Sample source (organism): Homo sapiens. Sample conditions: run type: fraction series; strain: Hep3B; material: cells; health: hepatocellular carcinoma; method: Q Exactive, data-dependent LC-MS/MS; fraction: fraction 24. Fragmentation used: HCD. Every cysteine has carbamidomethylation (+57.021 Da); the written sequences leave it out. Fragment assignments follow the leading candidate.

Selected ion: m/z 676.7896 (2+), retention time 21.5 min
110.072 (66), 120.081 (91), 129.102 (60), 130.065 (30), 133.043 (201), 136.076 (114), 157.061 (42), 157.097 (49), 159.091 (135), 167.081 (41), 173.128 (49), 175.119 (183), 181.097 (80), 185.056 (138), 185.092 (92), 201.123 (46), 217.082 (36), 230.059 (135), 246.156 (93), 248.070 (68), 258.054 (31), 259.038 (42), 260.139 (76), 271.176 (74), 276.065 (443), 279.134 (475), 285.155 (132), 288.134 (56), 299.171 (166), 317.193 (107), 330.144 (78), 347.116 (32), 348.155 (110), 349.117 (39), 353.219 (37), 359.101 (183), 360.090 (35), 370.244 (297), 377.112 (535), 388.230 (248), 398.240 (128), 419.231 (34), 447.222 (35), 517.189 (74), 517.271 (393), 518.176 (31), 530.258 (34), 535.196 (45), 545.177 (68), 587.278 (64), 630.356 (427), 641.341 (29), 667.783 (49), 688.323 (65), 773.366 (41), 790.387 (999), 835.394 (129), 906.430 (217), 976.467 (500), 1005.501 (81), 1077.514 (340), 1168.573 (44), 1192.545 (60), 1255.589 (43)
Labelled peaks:
- 790.39: y7
- 377.11: b3
- 976.47: y8
- 276.07: b2
- 630.36: y6
- 517.27: y5
- 1077.51: y9
- 388.23: y4
- 133.04: a1
- 359.10: b3-H2O
- 175.12: y1
- 159.09: imm(W)
- 317.19: y3
- 246.16: y2
- 260.14: internal TW-CO
- 545.18: b4-H2O
- 248.07: a2
- 1192.55: y10
- 288.13: internal TW
- 667.78: precursor-H2O^2
- 773.37: y7-NH3
- 349.12: a3
- 217.08: internal DT
- 530.26: y9-H2O^2
- 347.12: internal WC
- 258.05: b2-H2O
Hits:
  CDTWCIEAAAR (confident, 99%)
Modifications: only the fixed ones
Elemental formula: C55H85N17O19S2
Theoretical neutral mass: 1351.5649 Da
Bonds covered: 10 of 10
Measured neutral mass: 1351.565 Da